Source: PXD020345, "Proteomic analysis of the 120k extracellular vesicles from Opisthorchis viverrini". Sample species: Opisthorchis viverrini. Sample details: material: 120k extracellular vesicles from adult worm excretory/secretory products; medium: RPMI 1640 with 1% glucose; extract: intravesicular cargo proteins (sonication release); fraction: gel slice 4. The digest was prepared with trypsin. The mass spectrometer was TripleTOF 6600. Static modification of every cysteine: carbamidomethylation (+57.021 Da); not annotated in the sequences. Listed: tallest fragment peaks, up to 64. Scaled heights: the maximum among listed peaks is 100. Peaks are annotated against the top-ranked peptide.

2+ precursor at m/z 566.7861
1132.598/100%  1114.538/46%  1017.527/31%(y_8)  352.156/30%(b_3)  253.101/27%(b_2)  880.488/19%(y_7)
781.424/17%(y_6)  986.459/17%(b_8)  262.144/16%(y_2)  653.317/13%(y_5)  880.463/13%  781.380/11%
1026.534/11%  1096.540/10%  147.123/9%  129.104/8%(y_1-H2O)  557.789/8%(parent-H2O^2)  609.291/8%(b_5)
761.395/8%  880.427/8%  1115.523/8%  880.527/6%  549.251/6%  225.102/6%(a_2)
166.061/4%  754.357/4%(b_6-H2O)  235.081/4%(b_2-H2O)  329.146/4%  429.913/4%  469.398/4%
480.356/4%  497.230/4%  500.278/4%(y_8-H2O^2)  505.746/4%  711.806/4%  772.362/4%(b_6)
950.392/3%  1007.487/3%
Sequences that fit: {"DHVKEYVDK": "very high"}
Modifications: none
Monoisotopic mass: 1131.5560 Da
Matched intensity: 44%
Protein's organism: Opisthorchis viverrini
Neutral mass: 1131.558 Da
Order not fixed by the main ion series: none